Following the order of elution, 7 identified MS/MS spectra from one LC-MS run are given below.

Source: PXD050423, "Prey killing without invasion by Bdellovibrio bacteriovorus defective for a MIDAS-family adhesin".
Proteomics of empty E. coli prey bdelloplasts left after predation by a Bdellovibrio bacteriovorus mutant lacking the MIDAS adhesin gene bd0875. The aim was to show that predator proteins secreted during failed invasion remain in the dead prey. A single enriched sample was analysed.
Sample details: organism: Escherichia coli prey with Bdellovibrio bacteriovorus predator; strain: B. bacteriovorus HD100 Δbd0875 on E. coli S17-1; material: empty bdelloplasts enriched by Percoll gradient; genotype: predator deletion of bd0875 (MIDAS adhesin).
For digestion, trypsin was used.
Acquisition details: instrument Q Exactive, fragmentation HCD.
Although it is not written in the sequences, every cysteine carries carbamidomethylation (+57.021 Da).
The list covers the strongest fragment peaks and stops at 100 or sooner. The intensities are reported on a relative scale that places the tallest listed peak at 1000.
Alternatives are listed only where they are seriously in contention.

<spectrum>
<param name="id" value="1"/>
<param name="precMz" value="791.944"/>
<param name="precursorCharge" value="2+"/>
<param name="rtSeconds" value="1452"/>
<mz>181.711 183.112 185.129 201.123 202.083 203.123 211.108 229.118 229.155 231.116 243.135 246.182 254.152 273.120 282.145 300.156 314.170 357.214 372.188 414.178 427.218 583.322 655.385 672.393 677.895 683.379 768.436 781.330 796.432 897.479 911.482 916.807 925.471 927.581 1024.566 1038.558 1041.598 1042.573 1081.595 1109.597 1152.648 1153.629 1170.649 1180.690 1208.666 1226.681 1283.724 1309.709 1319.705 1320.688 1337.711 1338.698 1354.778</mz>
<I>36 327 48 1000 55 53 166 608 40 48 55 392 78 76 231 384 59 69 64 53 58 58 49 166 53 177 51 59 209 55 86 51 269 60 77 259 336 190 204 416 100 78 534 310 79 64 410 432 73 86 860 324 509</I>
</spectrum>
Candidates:
1) EVALENVRPTVEVK	99%
PTMs: none
Formula: C69H119N19O23
Precursor neutral mass: 1581.873 Da
Peak assignments: int. AL at 185.129, a2 at 201.123, b2-H2O at 211.108, b2 at 229.118, y2-NH3 at 229.155, int. LE at 243.135, y2 at 246.182, b3-H2O at 282.145, b3 at 300.156, int. ALE at 314.170, y3-H2O at 357.214, int. PTVE at 427.218, y6 at 672.393, y12++ at 677.895, y9 at 1041.598, a10 at 1081.595, b10 at 1109.597, y10-H2O at 1152.648, y10-NH3 at 1153.629, y10 at 1170.649, b11 at 1208.666, y11 at 1283.724, a12 at 1309.709, b12-H2O at 1319.705, b12-NH3 at 1320.688, b12 at 1337.711, y12 at 1354.778

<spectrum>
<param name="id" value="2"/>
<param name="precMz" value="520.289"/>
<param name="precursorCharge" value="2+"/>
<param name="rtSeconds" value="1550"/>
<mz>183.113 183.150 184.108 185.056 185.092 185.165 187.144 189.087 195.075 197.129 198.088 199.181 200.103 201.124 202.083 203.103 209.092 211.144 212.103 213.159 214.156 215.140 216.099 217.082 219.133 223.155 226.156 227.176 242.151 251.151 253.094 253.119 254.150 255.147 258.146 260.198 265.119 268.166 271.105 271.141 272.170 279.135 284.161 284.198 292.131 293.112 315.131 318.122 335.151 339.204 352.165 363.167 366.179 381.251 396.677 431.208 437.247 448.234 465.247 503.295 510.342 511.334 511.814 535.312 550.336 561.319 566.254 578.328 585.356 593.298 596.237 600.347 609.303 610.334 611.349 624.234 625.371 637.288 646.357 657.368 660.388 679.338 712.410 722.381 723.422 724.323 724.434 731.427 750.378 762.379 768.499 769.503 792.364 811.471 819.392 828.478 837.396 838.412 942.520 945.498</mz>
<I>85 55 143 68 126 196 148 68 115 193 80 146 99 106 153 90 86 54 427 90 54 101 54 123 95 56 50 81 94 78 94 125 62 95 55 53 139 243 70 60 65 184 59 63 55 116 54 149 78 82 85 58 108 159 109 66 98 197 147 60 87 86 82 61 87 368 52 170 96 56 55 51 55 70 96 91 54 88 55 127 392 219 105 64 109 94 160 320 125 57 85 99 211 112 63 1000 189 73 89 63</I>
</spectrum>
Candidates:
1) PNPAVLICR	99%
PTMs: only the fixed ones
Formula: C45H78N14O12S
Precursor neutral mass: 1038.563 Da
Peak assignments: a2 at 184.108, b2-NH3 at 195.075, b2 at 212.103, int. PAV at 268.166, int. AVL at 284.198, b3-NH3 at 292.131, y2-NH3 at 318.122, y2 at 335.151, b4-NH3 at 363.167, int. PAVL at 381.251, y3-NH3 at 431.208, y3 at 448.234, y4 at 561.319, y5 at 660.388, y6 at 731.427, y7 at 828.478, y8 at 942.520

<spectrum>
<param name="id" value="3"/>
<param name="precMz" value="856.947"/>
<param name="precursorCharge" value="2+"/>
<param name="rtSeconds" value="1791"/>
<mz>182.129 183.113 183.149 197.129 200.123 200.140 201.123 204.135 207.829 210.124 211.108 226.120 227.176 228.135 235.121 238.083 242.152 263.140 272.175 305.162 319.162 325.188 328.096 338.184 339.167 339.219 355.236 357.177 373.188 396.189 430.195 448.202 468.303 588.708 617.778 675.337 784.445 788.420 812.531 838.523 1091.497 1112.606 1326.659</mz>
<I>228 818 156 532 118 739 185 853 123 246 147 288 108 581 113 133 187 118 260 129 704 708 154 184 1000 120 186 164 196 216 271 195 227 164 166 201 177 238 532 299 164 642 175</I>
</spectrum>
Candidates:
1) QVQGSTPVQLNLEN(deam)GK	90%
PTMs: deamidation on N14
Formula: C72H121N21O27
Precursor neutral mass: 1711.879 Da
Peak assignments: int. PV at 197.129, a2 at 200.140, y2 at 204.135, b2-H2O at 210.124, b2-NH3 at 211.108, b2 at 228.135, int. QL at 242.152, y3 at 319.162, int. PVQ at 325.188, b3-H2O at 338.184, b3-NH3 at 339.167, int. NLE at 357.177, b4-NH3 at 396.189, y4-H2O at 430.195, y4 at 448.202, y6 at 675.337, y7 at 788.420, y10 at 1112.606

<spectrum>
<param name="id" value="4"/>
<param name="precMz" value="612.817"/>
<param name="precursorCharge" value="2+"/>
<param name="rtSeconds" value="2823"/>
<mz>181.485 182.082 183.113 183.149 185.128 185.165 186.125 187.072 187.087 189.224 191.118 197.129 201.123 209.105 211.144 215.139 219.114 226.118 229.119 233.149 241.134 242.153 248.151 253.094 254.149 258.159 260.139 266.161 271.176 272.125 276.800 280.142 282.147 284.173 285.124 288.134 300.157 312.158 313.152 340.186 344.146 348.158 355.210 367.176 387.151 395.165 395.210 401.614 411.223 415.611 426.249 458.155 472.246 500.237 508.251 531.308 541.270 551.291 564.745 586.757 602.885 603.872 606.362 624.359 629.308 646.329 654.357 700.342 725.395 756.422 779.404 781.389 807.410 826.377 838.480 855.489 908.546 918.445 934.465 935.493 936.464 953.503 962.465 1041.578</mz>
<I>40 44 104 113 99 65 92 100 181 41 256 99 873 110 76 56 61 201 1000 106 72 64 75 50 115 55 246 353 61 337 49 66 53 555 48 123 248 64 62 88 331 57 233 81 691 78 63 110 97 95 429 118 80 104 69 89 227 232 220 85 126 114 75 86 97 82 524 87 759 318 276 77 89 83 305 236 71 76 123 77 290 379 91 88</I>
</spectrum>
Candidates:
1) (carb)-DIDLALDAAHK	85%
PTMs: carbamylation on the N-terminus
Formula: C52H85N15O19
Precursor neutral mass: 1223.619 Da
Peak assignments: y2-H2O at 266.161, b2 at 272.125, int. AAH at 280.142, y2 at 284.173, int. DLA at 300.157, y3 at 355.210, b3 at 387.151, int. DAAH at 395.165, y4 at 426.249, b4 at 500.237, y5 at 541.270, y6 at 654.357, y7 at 725.395, y8 at 838.480, y9-H2O at 935.493, y9 at 953.503

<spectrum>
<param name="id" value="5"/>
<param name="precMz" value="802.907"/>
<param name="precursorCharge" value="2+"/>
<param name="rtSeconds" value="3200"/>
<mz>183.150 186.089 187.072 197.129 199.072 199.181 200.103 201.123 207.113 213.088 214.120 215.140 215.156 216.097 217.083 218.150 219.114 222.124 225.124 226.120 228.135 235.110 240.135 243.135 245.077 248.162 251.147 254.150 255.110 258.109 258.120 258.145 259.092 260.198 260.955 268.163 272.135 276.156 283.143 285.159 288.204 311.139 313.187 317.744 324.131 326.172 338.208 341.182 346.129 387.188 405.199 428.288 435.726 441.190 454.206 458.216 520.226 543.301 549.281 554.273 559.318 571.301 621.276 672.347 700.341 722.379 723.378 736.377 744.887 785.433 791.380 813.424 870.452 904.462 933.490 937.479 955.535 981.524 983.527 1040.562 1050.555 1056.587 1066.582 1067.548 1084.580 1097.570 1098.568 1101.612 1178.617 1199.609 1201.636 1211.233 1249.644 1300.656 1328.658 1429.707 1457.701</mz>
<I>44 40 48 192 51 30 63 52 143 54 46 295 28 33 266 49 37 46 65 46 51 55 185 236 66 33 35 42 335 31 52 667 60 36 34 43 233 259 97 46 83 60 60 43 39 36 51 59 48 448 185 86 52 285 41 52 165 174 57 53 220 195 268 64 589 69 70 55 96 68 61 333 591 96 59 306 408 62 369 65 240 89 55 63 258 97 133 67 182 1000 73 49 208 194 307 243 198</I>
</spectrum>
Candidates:
1) DRWLELGLTDEEK selected as M+1	99%
PTMs: none
Formula: C70H110N18O25
Precursor neutral mass: 1603.799 Da (M+1 peak)
Peak assignments: int. LT-H2O at 197.129, int. TD-H2O at 199.072, int. LT at 215.140, int. TD at 217.083, int. LE-H2O at 225.124, int. LE at 243.135, int. DE at 245.077, b2-NH3 at 255.110, y2-H2O at 258.145, int. EE at 259.092, b2 at 272.135, y2 at 276.156, y3-H2O at 387.188, y3 at 405.199, b7++ at 435.726, b3-NH3 at 441.190, b3 at 458.216, y4 at 520.226, a4 at 543.301, b4-NH3 at 554.273, b4 at 571.301, y5 at 621.276, a5 at 672.347, b5 at 700.341, y12-NH3++ at 736.377, y12++ at 744.887, a6 at 785.433, y7 at 791.380, b6 at 813.424, b7 at 870.452, y8 at 904.462, a8 at 955.535, b8 at 983.527, a9 at 1056.587, b9-H2O at 1066.582, b9-NH3 at 1067.548, b9 at 1084.580, b10 at 1199.609, a11 at 1300.656, b11 at 1328.658, a12 at 1429.707, b12 at 1457.701

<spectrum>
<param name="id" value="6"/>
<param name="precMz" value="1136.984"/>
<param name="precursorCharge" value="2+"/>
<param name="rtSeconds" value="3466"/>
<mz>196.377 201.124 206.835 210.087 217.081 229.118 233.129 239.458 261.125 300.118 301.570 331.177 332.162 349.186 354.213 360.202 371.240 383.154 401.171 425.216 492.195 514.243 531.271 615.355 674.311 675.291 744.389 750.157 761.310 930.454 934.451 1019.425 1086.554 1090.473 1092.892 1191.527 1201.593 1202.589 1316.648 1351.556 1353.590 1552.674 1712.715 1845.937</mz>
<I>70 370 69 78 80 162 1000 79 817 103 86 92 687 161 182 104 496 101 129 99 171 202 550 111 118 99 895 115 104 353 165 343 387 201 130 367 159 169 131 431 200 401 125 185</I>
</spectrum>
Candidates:
1) DLPYACSLCTACDNVCPVR selected as M+2	90%
PTMs: only the fixed ones
Formula: C92H147N27O32S4
Precursor neutral mass: 2271.953 Da (M+2 peak)
Peak assignments: a2 at 201.124, b2 at 229.118, int. PYA at 332.162, y3-NH3 at 354.213, y3 at 371.240, y4-NH3 at 514.243, y4 at 531.271, y6 at 744.389, y9 at 1090.473, y10 at 1191.527, y11 at 1351.556

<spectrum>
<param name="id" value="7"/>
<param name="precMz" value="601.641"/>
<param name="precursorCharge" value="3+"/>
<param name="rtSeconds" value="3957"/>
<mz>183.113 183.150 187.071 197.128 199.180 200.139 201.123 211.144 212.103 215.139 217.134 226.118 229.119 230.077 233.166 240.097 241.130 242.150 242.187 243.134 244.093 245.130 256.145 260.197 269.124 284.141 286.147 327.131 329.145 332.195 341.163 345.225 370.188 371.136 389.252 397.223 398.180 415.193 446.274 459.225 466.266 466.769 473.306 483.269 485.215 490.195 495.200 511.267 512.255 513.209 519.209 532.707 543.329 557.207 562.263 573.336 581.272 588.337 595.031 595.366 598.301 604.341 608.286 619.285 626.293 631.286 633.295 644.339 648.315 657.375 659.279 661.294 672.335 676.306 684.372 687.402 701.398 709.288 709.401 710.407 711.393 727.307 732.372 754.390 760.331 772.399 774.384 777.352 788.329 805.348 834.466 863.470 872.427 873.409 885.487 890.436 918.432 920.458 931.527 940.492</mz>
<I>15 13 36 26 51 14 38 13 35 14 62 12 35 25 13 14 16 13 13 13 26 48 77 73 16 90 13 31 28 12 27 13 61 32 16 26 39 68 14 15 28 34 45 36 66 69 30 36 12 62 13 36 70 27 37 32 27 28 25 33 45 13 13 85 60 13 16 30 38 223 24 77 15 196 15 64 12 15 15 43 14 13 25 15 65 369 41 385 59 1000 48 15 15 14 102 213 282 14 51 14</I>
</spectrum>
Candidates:
1) REEFGGELIDGGPWLK	99%
PTMs: none
Formula: C82H123N21O25
Precursor neutral mass: 1801.901 Da
Peak assignments: int. GE at 187.071, int. ID-CO at 201.123, int. GGP at 212.103, int. EL-CO at 215.139, int. ID at 229.119, int. DGG at 230.077, y2-H2O at 242.187, int. EL at 243.134, int. GGE at 244.093, int. PW-CO at 256.145, y2 at 260.197, b2-NH3 at 269.124, int. PW at 284.141, b2 at 286.147, int. DGGP at 327.131, int. GPW at 341.163, int. PWL at 397.223, int. GGPW at 398.180, b3 at 415.193, y3 at 446.274, y4 at 543.329, b4 at 562.263, b5 at 619.285, a6 at 648.315, y6 at 657.375, b6-NH3 at 659.279, b6 at 676.306, y7-H2O at 754.390, y7 at 772.399, a7 at 777.352, b7-NH3 at 788.329, b7 at 805.348, y8 at 885.487, a8 at 890.436, b8 at 918.432